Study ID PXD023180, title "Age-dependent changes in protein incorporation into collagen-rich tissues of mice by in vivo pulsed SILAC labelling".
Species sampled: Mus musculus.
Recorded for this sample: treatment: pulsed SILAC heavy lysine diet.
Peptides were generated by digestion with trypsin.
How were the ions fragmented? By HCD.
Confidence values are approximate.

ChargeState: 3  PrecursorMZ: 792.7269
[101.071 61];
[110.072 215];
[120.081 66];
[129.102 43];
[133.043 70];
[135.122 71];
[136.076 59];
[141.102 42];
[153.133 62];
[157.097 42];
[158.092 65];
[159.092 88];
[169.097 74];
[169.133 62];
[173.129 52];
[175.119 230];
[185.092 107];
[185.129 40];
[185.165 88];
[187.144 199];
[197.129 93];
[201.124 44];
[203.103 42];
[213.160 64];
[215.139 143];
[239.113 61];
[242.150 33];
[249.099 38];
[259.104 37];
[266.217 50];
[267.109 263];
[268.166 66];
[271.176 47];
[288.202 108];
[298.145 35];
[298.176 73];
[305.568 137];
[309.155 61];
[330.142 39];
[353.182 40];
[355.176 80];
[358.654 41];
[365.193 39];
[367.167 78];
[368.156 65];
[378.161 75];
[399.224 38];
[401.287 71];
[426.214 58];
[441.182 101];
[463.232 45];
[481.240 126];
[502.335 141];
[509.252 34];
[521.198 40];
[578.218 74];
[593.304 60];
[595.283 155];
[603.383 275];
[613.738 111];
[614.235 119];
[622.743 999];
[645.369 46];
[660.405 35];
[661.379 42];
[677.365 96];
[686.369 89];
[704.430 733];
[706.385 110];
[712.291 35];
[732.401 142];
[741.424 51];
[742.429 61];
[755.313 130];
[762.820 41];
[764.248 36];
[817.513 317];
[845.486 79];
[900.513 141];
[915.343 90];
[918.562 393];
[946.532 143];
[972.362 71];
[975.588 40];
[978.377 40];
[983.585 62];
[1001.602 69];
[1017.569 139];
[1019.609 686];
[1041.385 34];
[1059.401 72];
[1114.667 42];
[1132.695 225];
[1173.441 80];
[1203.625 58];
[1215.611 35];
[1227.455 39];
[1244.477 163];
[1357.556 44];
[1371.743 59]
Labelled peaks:
ion	m/z
y_1	175.119
y_2	288.202
y_3	401.287
y_4	502.335
y_5	603.383
y_6	704.430
y_7	817.513
y_8	918.562
y_9	1019.609
y_10	1132.695
b_2	267.109
b_3	368.156
b_4	481.240
b_5	595.283
b_5^2	298.145
b_6	755.313
b_6^2	378.161
b_7	915.343
b_8	972.362
b_9	1059.401
b_10	1173.441
b_11	1244.477
b_11^2	622.743
b_12	1357.556
y_1-NH3	158.092
y_2-NH3	271.176
y_9-H2O	1001.602
b_2-H2O	249.099
b_4-H2O	463.232
b_9-H2O	1041.385
b_9-H2O^2	521.198
b_10-H2O^2	578.218
b_11-NH3	1227.455
b_11-H2O^2	613.738
b_11-NH3^2	614.235
a_2	239.113
internal TT-H2O	185.092
internal AL	185.129
internal TL-CO	187.144
internal TL-H2O	197.129
internal TT	203.103
internal TL	215.139
internal GSN	259.104
internal GSNA	330.142
Imm-H	110.072
Imm-C(cam)	133.043
Potential peptides:
1) HETLNC(+57.02)C(+57.02)GSNALTTLTTTILR (prob. 0.99)
Modified residues: carbamidomethylation on C6 and carbamidomethylation on C7 | Elemental formula: C97H166N30O35S2 | Error: +0.6 ppm | Cleavages seen: 19 of 20 | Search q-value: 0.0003 | Precursor neutral mass: 2375.159 Da | Termini: one end was not made by the enzyme | Stretches of unproven order: H1-E2